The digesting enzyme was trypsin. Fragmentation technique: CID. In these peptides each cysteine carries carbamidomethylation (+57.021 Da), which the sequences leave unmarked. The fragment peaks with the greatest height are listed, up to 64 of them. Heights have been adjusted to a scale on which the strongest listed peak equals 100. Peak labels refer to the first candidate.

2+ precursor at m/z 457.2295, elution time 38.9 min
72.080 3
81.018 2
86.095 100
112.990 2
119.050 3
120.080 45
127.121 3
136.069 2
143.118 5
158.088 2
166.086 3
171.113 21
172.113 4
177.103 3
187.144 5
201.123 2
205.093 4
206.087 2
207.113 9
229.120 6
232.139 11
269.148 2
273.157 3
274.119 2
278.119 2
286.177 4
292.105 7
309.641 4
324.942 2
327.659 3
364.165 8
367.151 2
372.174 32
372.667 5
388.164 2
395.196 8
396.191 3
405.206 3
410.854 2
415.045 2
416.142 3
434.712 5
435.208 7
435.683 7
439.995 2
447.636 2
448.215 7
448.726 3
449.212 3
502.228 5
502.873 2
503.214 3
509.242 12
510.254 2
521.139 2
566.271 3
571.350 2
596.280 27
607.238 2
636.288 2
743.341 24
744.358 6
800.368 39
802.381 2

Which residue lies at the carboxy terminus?
That is arginine (R).

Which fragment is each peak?
mz,ion
86.095,imm. L/I
120.080,imm. F
143.118,a2
171.113,b2
232.139,y2
372.174,y6^2
395.196,y3
405.206,b4
448.215,prec-H2O^2
502.228,b5-NH3
509.242,y4
596.280,y5
743.341,y6
800.368,y7

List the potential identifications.
1. LGFSNYGR 99%

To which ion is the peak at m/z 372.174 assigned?
Ion: y6^2. m/z: 372.174. Corresponds to the last 6 residues (FSNYGR), charge 2+.